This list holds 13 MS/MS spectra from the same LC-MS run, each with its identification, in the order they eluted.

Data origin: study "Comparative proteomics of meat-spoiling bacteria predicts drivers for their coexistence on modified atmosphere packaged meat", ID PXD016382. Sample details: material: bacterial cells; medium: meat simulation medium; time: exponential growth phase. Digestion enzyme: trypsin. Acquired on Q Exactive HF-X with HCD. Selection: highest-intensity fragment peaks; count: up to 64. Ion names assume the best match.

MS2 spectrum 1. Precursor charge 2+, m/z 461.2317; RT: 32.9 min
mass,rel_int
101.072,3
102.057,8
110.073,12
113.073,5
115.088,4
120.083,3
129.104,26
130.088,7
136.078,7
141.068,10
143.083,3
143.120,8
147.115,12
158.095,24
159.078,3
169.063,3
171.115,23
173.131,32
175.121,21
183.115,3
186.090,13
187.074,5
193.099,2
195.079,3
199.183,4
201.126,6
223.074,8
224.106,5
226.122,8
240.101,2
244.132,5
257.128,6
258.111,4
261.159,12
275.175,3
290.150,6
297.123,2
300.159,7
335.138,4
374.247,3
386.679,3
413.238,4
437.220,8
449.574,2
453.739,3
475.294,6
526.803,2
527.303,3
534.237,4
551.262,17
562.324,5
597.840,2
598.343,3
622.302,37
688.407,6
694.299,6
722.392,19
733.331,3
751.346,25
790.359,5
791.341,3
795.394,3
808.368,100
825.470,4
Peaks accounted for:
m/z 808.368: y7
m/z 622.302: y5
m/z 751.346: y6
m/z 158.095: y1-NH3
m/z 171.115: b2
m/z 175.121: y1
m/z 551.262: y4
m/z 437.220: y3
m/z 143.120: a2
m/z 102.057: immonium E
m/z 300.159: b3
m/z 290.150: y2
m/z 187.074: int. GE
m/z 790.359: y7-H2O
m/z 258.111: int. GEA
m/z 534.237: y4-NH3
m/z 733.331: y6-H2O
m/z 120.083: immonium F
m/z 791.341: y7-NH3
m/z 159.078: int. GE-CO
m/z 169.063: int. GE-H2O
m/z 240.101: int. GEA-H2O
Interpretation: IGEANFDR
Conf.: near certain, 99%
Theoretical neutral mass: 920.4352 Da
Bond coverage: 7 of 7
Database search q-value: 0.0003
Source protein: HPr kinase/phosphorylase (hprK, A0AB35FYP4)
Protein positions: 240-247
Organism: Leuconostoc gelidum
Further peaks fit a co-eluting peptide: NAAANLHNVTINK, 3+, precursor 460.59. Ions: y1 147.115, b2 186.090, b3 257.128, y2 261.159, y3 374.247, y4 475.294, y6 688.407, y7 825.470

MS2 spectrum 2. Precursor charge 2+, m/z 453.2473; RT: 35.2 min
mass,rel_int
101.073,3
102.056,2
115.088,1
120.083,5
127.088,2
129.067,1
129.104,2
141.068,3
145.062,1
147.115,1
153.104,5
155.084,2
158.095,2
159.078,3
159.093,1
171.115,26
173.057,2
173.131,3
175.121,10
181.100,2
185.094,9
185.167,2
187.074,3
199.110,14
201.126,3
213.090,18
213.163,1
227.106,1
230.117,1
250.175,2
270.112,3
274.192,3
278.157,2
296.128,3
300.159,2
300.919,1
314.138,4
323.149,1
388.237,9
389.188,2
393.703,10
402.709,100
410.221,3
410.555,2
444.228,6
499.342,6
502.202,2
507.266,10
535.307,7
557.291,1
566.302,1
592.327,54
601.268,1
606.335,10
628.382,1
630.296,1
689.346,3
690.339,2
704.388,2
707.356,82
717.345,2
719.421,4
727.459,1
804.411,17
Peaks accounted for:
m/z 606.335: y5
m/z 507.266: y4
m/z 719.421: y6
m/z 187.074: b2
m/z 159.078: a2
m/z 101.073: immonium Q
m/z 278.157: y2
m/z 129.104: y1-H2O
m/z 389.188: y3-NH3
m/z 300.159: b3
m/z 147.115: y1
Interpretation: ADIVTQMK
Conf.: very likely, 90%
Theoretical neutral mass: 904.4688 Da
Bond coverage: 5 of 7
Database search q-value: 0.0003
Further peaks fit a co-eluting peptide: TPDGFNVR, 2+, precursor 453.23. Ions: y1 175.121, b2 199.110, y2 274.192, b3 314.138, y3 388.237, y4 535.307, y5 592.327, y6 707.356, y7 804.411

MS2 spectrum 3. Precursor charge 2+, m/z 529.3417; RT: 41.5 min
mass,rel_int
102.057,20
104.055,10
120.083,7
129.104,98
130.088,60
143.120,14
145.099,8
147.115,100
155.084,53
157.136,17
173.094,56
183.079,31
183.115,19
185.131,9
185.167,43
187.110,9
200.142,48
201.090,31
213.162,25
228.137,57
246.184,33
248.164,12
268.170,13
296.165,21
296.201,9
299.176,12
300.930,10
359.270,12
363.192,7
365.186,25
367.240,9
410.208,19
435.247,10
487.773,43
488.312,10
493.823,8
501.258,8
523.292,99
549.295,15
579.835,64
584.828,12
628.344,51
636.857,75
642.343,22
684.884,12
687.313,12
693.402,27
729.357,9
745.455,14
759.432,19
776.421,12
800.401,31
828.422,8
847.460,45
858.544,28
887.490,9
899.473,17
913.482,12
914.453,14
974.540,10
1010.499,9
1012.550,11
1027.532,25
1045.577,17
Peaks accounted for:
m/z 147.115: y1
m/z 129.104: y1-H2O
m/z 130.088: y1-NH3
m/z 200.142: b2
m/z 858.544: y8
m/z 102.057: immonium E
m/z 183.115: b2-NH3
m/z 745.455: y7
m/z 296.201: b3-NH3
m/z 493.823: y9++
Interpretation: AKLEIVSGLK
Conf.: very likely, 90%
Theoretical neutral mass: 1056.6543 Da
Bond coverage: 4 of 9
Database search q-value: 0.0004
Further peaks fit a co-eluting peptide: VLANLSVDTK, 2+, precursor 530.31. Ions: b2 213.162, y2 248.164, y3 363.192, y5 549.295, y7 776.421, y8 847.460

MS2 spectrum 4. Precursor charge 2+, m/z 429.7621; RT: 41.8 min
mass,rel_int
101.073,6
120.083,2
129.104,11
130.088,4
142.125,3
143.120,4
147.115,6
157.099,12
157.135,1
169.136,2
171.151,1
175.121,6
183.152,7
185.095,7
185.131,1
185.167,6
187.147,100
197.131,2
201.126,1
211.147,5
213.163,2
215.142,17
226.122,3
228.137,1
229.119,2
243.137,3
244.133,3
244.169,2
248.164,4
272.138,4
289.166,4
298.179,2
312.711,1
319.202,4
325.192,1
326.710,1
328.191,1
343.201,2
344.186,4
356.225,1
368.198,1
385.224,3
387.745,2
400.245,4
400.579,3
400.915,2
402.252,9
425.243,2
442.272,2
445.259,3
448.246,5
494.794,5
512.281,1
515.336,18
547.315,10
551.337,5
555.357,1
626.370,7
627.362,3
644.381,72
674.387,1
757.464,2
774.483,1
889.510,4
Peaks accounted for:
m/z 187.147: a2
m/z 644.381: y5
m/z 515.336: y4
m/z 215.142: b2
m/z 402.252: y3
m/z 626.370: y5-H2O
m/z 175.121: y1
m/z 289.166: y2
m/z 272.138: y2-NH3
m/z 344.186: b3
m/z 243.137: int. IE
m/z 385.224: y3-NH3
m/z 197.131: b2-H2O
m/z 757.464: y6
m/z 356.225: int. IEI
m/z 228.137: int. LN
Interpretation: TIEILNR
Conf.: near certain, 99%
Theoretical neutral mass: 857.4971 Da
Bond coverage: 6 of 6
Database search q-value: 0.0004
Further peaks fit a co-eluting peptide: SPLVDKVVEATK, 3+, precursor 429.26. Ions: y1 147.115, b2 185.095, y2 248.164, b3 298.179, y3 319.202, y4 448.246, b5 512.281, y5 547.315, y7 774.483, y8 889.510

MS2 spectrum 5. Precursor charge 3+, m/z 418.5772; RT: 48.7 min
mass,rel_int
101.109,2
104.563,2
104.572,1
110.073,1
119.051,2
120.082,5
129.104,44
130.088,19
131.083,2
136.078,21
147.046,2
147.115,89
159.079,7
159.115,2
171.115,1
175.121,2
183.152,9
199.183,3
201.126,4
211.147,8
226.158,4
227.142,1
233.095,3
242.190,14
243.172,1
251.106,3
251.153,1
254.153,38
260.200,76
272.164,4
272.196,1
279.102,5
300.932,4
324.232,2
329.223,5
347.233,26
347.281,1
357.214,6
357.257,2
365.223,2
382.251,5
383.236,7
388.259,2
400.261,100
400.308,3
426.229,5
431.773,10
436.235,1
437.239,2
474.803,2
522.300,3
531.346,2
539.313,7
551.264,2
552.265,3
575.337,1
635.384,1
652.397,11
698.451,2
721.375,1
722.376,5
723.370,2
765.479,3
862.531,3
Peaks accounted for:
m/z 136.078: immonium Y
m/z 652.397: y5
m/z 431.773: y7++
m/z 539.313: y4
m/z 279.102: b2
m/z 426.229: y3
m/z 765.479: y6
m/z 862.531: y7
m/z 251.106: a2
m/z 175.121: y1
m/z 110.073: immonium H
Interpretation: YDLPIIIHNR
Conf.: very likely, 90%
Theoretical neutral mass: 1252.6928 Da
Bond coverage: 7 of 9
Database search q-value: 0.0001

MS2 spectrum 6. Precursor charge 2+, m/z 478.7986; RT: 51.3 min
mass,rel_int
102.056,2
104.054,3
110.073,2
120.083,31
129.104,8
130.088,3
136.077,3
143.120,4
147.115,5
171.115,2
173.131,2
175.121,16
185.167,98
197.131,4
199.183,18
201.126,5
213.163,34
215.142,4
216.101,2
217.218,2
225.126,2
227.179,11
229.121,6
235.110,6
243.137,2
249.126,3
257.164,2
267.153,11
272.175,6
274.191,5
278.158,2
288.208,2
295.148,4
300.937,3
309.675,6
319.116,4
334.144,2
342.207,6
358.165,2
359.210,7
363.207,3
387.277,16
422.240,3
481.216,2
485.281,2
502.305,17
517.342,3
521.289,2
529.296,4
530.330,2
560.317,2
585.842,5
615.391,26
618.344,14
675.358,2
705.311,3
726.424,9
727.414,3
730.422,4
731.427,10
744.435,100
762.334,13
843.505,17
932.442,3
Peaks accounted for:
m/z 744.435: y6
m/z 185.167: a2
m/z 213.163: b2
m/z 615.391: y5
m/z 843.505: y7
m/z 502.305: y4
m/z 387.277: y3
m/z 175.121: y1
m/z 726.424: y6-H2O
m/z 342.207: b3
m/z 229.121: int. VE
m/z 201.126: int. VE-CO
m/z 274.191: y2
m/z 215.142: int. EL-CO
m/z 727.414: y6-NH3
m/z 243.137: int. EL
m/z 257.164: y2-NH3
m/z 102.056: immonium E
m/z 225.126: int. EL-H2O
m/z 358.165: int. ELD
m/z 485.281: y4-NH3
Interpretation: LVELDLVR
Conf.: near certain, 99%
Theoretical neutral mass: 955.5702 Da
Bond coverage: 7 of 7
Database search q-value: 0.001
Source protein: Aspartate-semialdehyde dehydrogenase (asd, A0ABM9V7M9)
Protein positions: 346-353
Organism: Leuconostoc gasicomitatum

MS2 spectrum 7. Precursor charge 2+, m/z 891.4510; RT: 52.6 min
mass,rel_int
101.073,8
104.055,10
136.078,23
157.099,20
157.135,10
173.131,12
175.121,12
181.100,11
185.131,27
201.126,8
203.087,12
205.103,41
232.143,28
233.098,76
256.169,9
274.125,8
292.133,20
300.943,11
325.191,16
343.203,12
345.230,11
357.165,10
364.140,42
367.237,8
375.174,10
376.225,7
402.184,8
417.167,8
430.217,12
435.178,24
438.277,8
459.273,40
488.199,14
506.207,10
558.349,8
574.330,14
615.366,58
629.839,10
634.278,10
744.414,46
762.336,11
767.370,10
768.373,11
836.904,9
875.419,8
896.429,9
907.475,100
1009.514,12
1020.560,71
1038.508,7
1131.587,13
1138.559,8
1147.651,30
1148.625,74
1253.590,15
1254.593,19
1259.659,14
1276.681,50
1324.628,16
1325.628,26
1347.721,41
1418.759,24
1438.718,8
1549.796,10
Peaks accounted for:
m/z 907.475: y8
m/z 233.098: b2
m/z 1148.625: y10
m/z 1020.560: y9
m/z 615.366: y6
m/z 1276.681: y11
m/z 744.414: y7
m/z 364.140: b3
m/z 205.103: a2
m/z 1347.721: y12
m/z 459.273: y4
m/z 232.143: y2
m/z 435.178: b4
m/z 1418.759: y13
m/z 136.078: immonium Y
m/z 157.099: int. GV
m/z 1259.659: y11-NH3
m/z 1131.587: y10-NH3
m/z 175.121: y1
m/z 203.087: int. MA
m/z 345.230: y3
m/z 762.336: b7
m/z 1549.796: y14
m/z 634.278: b6
m/z 629.839: y11-H2O++
m/z 104.055: immonium M
m/z 101.073: immonium Q
m/z 417.167: b4-H2O
m/z 274.125: int. MAA
m/z 875.419: b8
m/z 402.184: int. MAAQ
Interpretation: TMMAAQQLYEGVNLGR
Conf.: near certain, 99%
Theoretical neutral mass: 1780.8600 Da
Bond coverage: 13 of 15
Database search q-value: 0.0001

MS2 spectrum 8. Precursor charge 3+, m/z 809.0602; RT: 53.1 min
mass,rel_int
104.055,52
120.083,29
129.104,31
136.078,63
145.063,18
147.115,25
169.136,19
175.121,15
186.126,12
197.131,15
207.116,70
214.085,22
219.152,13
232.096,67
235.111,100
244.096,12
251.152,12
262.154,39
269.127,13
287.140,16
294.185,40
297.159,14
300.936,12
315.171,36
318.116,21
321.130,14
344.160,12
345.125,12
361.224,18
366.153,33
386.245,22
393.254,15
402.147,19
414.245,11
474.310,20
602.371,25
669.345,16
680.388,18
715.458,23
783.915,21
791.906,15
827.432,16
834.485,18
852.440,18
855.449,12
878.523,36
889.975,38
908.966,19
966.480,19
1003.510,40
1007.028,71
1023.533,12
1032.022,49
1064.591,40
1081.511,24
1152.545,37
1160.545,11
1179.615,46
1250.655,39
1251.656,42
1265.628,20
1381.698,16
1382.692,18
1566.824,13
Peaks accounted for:
m/z 232.096: b3
m/z 104.055: immonium M
m/z 1032.022: y19++
m/z 294.185: y2
m/z 1003.510: y18++
m/z 1152.545: y10
m/z 129.104: y1-H2O
m/z 120.083: immonium F
m/z 147.115: y1
m/z 1081.511: y9
m/z 214.085: b3-H2O
m/z 1265.628: y11
m/z 966.480: y8
m/z 402.147: b5-H2O
m/z 852.440: y7
m/z 145.063: b2
m/z 680.388: y5
m/z 197.131: y3++
m/z 393.254: y3
m/z 345.125: b4-H2O
m/z 1160.545: b12
Interpretation: SGSMGPEASDKLLADNGDTWVFK
Conf.: near certain, 99%
Theoretical neutral mass: 2424.1267 Da
Bond coverage: 13 of 22
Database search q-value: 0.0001
Further peaks fit a co-eluting peptide: AYMADGEYLQLVSR, 2+, precursor 808.40. Ions: y1 175.121, b2 235.111, y2 262.154, y3 361.224, b3 366.153, y4 474.310, y5 602.371, y6 715.458, y7 878.523, y9 1064.591, y10 1179.615, y11 1250.655, y12 1381.698

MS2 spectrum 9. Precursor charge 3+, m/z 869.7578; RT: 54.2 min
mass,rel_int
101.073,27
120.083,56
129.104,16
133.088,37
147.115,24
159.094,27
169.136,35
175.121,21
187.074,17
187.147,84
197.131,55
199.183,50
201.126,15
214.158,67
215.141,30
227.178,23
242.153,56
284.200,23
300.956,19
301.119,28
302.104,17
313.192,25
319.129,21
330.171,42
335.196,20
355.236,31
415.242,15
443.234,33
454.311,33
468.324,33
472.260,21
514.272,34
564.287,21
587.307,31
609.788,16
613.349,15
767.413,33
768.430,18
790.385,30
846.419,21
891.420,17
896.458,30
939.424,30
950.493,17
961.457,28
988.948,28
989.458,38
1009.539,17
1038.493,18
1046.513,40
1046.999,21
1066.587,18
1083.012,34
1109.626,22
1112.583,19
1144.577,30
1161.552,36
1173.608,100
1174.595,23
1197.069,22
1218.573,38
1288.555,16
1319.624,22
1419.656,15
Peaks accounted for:
m/z 187.147: a2
m/z 197.131: b2-H2O
m/z 330.171: b3
m/z 1083.012: y18++
m/z 790.385: y6
m/z 215.141: b2
m/z 961.457: y16++
m/z 159.094: immonium W
m/z 101.073: immonium Q
m/z 1197.069: y20++
m/z 564.287: y4
m/z 175.121: y1
Interpretation: TIDLGWTISDEDKQNTPEPYER
Conf.: very likely, 90%
Theoretical neutral mass: 2606.2136 Da
Bond coverage: 7 of 21
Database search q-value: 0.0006
Further peaks fit a co-eluting peptide: QIAFAVVGDGEAETGPSMTSWHSTK, 3+, precursor 869.41. Ions: y1 147.115, b2 242.153, b3 313.192, y3 335.196, y4 472.260, y7 846.419, y10 1161.552, y11 1218.573, y12 1319.624

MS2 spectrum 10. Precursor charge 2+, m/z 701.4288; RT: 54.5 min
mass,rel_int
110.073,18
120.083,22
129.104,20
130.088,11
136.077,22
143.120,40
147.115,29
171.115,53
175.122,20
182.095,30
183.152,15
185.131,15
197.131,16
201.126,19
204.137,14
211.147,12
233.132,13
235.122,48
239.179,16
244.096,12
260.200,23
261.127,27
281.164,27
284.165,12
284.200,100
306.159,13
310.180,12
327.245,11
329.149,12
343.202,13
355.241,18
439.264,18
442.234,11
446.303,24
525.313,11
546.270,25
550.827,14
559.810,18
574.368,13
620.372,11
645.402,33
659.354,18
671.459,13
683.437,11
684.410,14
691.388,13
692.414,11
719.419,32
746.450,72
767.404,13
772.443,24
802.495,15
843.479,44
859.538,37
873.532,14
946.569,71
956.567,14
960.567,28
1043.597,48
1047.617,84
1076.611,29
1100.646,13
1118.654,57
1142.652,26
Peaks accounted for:
m/z 284.200: b3
m/z 1047.617: y10
m/z 746.450: y7
m/z 946.569: y9
m/z 1118.654: y11
m/z 171.115: b2
m/z 143.120: a2
m/z 859.538: y8
m/z 645.402: y6
m/z 147.115: y1
m/z 1142.652: b12
m/z 446.303: y4
m/z 260.200: y2
m/z 129.104: y1-H2O
m/z 201.126: int. SL
m/z 355.241: b4
m/z 185.131: int. LA
m/z 550.827: y11-H2O++
m/z 574.368: y5
m/z 1100.646: y11-H2O
m/z 130.088: y1-NH3
m/z 525.313: b6-H2O
m/z 327.245: a4
Interpretation: GLLATSLTAQSVLK
Conf.: near certain, 99%
Theoretical neutral mass: 1400.8239 Da
Bond coverage: 11 of 13
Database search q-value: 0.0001
Further peaks fit a co-eluting peptide: YPVSIALLGQADR, 2+, precursor 701.89. Ions: y1 175.122, b2 261.127, y5 546.270, y6 659.354, y7 772.443, y8 843.479, y9 956.567, y10 1043.597

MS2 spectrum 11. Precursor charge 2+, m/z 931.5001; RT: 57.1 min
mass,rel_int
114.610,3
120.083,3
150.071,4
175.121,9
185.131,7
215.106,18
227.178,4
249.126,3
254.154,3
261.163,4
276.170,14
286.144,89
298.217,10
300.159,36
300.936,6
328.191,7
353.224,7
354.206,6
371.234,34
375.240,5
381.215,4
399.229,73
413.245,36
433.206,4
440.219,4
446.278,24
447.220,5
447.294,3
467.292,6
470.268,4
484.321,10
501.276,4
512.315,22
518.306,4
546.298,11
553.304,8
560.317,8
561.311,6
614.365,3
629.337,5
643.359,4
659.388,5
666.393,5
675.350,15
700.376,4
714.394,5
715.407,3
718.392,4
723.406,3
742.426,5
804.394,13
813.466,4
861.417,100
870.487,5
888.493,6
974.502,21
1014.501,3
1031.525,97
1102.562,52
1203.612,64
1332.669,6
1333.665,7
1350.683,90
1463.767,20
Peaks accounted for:
m/z 861.417: y8
m/z 1031.525: y10
m/z 1350.683: y13
m/z 286.144: b3
m/z 399.229: b4
m/z 1203.612: y12
m/z 1102.562: y11
m/z 300.159: int. DAL
m/z 413.245: int. DALI
m/z 371.234: a4
m/z 446.278: y4
m/z 512.315: b5
m/z 974.502: y9
m/z 1463.767: y14
m/z 215.106: b2
m/z 675.350: y6
m/z 276.170: y2
m/z 804.394: y7
m/z 484.321: a5
m/z 298.217: int. ALI
m/z 175.121: y1
m/z 185.131: int. AL
m/z 1333.665: y13-NH3
m/z 1332.669: y13-H2O
m/z 888.493: b9
m/z 561.311: y5
m/z 375.240: y3
m/z 870.487: b9-H2O
m/z 659.388: b6
m/z 742.426: b7-H2O
m/z 261.163: int. IF
m/z 813.466: b8-H2O
m/z 227.178: int. LI
m/z 381.215: b4-H2O
m/z 1014.501: y10-NH3
m/z 249.126: int. FT
m/z 120.083: immonium F
Interpretation: VDALIFTAGIGENDAVTR
Conf.: near certain, 99%
Theoretical neutral mass: 1860.9581 Da
Bond coverage: 16 of 17
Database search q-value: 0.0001
Source protein: Acetate kinase (ackA, A0A9Q3XVW8)
Protein positions: 342-359
Organism: Leuconostoc gasicomitatum

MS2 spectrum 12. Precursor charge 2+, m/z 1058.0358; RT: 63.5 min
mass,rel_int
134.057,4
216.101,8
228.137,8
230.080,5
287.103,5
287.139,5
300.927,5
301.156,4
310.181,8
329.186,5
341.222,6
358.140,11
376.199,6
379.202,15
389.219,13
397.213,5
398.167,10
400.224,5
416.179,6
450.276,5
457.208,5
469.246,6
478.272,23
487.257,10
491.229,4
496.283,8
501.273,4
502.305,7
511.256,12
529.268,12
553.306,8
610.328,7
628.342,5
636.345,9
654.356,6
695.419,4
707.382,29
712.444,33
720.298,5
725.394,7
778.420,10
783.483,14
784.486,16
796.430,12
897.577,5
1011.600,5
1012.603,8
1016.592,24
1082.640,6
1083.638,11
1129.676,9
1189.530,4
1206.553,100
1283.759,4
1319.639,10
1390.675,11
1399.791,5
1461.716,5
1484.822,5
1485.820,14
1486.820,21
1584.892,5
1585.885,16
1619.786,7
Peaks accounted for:
m/z 1206.553: y10
m/z 707.382: b8-H2O
m/z 478.272: b5-H2O
m/z 379.202: b4-H2O
m/z 796.430: b9
m/z 1390.675: y12
m/z 778.420: b9-H2O
m/z 1319.639: y11
m/z 636.345: b7-H2O
m/z 496.283: b5
m/z 553.306: b6
m/z 310.181: b3
m/z 725.394: b8
m/z 1619.786: y15
m/z 654.356: b7
m/z 376.199: y3
m/z 397.213: b4
m/z 1461.716: y13
m/z 329.186: int. VGTA
m/z 720.298: y6
m/z 230.080: int. ND
m/z 491.229: y4
m/z 301.156: int. GTAA
m/z 1189.530: y10-NH3
Interpretation: (pyro)-QVVSVGTAAIPFLENDDSNR
Conf.: near certain, 99%
Theoretical neutral mass: 2114.0280 Da
Bond coverage: 11 of 19
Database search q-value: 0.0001
Further peaks fit a co-eluting peptide: EASQLVSDSLADIAPLLNQK, 2+, precursor 1056.58. Ions: y3 389.219, y4 502.305, b5 529.268, b6 628.342, y6 712.444, y7 783.483, y9 1011.600, y10 1082.640, y14 1484.822

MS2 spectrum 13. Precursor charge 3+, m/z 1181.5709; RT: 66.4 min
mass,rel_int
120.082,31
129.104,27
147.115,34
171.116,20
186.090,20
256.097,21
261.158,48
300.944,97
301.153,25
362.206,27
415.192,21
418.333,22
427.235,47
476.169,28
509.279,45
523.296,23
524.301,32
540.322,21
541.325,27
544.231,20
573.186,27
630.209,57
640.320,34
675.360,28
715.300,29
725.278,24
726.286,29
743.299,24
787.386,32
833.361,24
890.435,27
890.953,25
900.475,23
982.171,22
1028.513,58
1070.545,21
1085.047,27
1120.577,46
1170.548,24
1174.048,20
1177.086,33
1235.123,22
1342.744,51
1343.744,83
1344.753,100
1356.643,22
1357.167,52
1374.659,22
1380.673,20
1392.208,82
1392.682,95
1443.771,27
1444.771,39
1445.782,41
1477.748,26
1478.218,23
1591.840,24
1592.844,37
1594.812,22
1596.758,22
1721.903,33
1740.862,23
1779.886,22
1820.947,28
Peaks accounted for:
m/z 1392.208: y24++
m/z 1028.513: y17++
m/z 630.209: b7-NH3
m/z 261.158: y2
m/z 1120.577: y19++
m/z 509.279: y4
m/z 640.320: y5
m/z 147.115: y1
m/z 1177.086: y20++
m/z 787.386: y6
m/z 120.082: immonium F
m/z 476.169: b5
m/z 362.206: y3
m/z 1085.047: y18++
m/z 890.435: y15++
m/z 573.186: b6-NH3
m/z 129.104: y1-H2O
m/z 743.299: b8-NH3
m/z 900.475: y7
m/z 1779.886: y15
m/z 1356.643: y23++
m/z 1594.812: y13
m/z 256.097: b3-H2O
Interpretation: ASDSDNGLAEDDLAIFEGQLNTTQHLFMFTNK
Conf.: very likely, 90%
Theoretical neutral mass: 3541.6307 Da
Bond coverage: 16 of 31
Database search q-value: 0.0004